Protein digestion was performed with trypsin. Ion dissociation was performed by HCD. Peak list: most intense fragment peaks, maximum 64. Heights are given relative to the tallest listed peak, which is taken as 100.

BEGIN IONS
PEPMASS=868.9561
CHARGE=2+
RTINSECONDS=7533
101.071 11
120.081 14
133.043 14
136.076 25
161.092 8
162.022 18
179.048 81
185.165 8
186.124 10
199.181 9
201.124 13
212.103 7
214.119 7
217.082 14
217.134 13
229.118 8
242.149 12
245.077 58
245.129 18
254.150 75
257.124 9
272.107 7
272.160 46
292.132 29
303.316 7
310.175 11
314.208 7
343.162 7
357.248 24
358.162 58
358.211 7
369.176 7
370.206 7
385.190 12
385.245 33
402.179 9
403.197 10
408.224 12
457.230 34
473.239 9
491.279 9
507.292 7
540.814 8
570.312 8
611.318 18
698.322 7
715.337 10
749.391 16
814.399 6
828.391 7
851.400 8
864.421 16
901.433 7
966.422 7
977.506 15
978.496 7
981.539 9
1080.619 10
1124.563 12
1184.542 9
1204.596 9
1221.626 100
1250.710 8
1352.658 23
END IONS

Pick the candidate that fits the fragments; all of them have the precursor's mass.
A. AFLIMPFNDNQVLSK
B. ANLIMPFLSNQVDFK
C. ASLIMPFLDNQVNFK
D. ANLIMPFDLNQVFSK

ASLIMPFLDNQVNFK, labeled C. Matched b and y ion counts: 0 for A, 0 for B, 11 for C and 0 for D.

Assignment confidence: 0.99
Identified fragments: 101.071 Imm-Q, 120.081 Imm-F, 254.150 b3-18, 272.160 b3, 314.208 int SLI, 343.162 int LDN, 357.248 a4, 358.211 int PFL, 385.245 b4, 408.224 y3, 473.239 int PFLD, 507.292 y4, 611.318 y10^2, 715.337 int PFLDNQ, 749.391 y6, 864.421 y7, 977.506 y8, 1124.563 y9, 1204.596 y10-17, 1221.626 y10, 1352.658 y11